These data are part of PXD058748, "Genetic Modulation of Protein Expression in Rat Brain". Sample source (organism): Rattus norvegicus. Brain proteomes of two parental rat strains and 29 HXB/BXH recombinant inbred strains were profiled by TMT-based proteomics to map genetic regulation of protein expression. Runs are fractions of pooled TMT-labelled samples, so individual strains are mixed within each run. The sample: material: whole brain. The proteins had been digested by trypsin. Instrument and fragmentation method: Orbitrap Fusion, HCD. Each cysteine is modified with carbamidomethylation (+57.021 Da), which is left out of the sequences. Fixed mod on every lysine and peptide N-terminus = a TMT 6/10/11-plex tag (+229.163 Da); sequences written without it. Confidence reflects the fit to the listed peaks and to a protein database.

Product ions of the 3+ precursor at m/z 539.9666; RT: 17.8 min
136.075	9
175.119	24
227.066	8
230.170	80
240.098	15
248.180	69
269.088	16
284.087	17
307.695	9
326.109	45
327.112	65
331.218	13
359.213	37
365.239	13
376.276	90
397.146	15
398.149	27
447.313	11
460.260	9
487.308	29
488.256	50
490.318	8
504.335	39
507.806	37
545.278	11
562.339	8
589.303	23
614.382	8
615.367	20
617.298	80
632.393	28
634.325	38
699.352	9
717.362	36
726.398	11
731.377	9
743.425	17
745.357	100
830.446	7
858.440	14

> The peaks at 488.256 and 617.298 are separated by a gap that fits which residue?
gap=129.042; residue=glutamate (E); residue mass=129.043

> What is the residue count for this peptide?
A total of 9 residues.

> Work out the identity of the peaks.
y1 +K 376.276 | y2 +Q 504.335 | y3 +Q 632.393 | b1 +E 359.213 | b2 +E 488.256 | b3 +E 617.298 | b4 +Q 745.357 | b5 +L 858.440 | y2-NH3 487.308 | y3-H2O 614.382 | y3-NH3 615.367 | y4-NH3 743.425 | a1 331.218 | a2 460.260 | a3 589.303 | a4 717.362 | a5 830.446 | whole tag 230.170

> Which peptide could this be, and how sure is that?
EEEQLQQQK
Est. probability: 99%
Runners-up: none found

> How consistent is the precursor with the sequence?
The expected m/z is 539.9665, making the error +0.3 ppm.